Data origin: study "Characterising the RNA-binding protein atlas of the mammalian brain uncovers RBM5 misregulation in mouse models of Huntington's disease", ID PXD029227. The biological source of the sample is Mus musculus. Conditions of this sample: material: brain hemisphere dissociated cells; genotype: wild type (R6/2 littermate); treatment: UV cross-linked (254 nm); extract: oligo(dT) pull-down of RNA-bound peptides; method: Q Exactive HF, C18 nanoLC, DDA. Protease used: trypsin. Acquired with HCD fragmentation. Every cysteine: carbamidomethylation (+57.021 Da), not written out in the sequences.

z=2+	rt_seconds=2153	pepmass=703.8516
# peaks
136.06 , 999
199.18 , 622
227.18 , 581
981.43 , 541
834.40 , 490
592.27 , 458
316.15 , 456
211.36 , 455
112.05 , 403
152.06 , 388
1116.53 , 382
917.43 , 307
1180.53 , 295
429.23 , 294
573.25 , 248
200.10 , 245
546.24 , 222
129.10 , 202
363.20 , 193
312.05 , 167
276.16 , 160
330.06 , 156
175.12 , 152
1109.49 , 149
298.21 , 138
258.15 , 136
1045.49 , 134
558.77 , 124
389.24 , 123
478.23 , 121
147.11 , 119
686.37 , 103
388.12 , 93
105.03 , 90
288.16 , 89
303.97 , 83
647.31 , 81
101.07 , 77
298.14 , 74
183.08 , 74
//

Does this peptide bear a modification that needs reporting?
Yes, it is modified: oxidation on M5.

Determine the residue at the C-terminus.
Arginine, written R.

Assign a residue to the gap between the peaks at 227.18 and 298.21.
The residue mass of alanine (A) is 71.04, which matches the gap of 71.03.

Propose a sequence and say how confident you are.
LLAQM[+15.9949]EINDSTR, 99%

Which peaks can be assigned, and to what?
{"a2": 199.18, "b2": 227.18, "y8": 981.43, "y7": 834.40, "y5": 592.27, "y10-CH4SO": 1116.53, "y8-CH4SO": 917.43, "y10": 1180.53, "y9-H2O++": 546.24, "y3": 363.20, "y1": 175.12, "y9": 1109.49, "b3": 298.21, "y9-CH4SO": 1045.49, "y4": 478.23, "y11++": 647.31, "imm Q": 101.07}

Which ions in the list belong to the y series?
y1, y3, y4, y5, y7, y8, y9, y10 and y11.

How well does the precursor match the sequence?
The deviation from the calculated m/z of 703.8508 is +1.1 ppm.